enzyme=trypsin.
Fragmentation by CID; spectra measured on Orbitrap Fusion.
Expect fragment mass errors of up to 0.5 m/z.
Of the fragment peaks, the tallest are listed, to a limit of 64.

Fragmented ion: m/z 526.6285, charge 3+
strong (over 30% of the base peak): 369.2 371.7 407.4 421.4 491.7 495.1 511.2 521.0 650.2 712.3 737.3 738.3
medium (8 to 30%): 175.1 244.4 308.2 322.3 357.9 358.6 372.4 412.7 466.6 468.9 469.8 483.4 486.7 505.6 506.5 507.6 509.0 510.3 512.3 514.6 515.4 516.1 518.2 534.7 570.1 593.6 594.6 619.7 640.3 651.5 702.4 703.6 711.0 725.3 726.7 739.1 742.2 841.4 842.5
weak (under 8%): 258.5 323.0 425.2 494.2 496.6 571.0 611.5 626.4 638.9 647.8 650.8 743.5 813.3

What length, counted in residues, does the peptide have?
11 amino acid residues.

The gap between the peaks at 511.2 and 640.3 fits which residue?
Gap: 129.1 | Match: glutamate (E) | Residue mass: 129.0

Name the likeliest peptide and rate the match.
[TMT6plex]-REQVVPEAHQR
Certainty: 99%

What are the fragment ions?
y1 at 175.1 | b3++ at 322.3 | y6++ at 369.2 | b4++ at 371.7 | b5++ at 421.4 | y4-NH3 at 494.2 | y4 at 511.2 | b2 at 515.4 | b8++ at 570.1 | b3-NH3 at 626.4 | y5 at 640.3 | b10++ at 702.4 | b4-NH3 at 725.3 | y6 at 737.3 | y6 isotope at 738.3 | b4 at 742.2 | b5 at 841.4 | b5 isotope at 842.5

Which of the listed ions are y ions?
y1, y4, y5 and y6.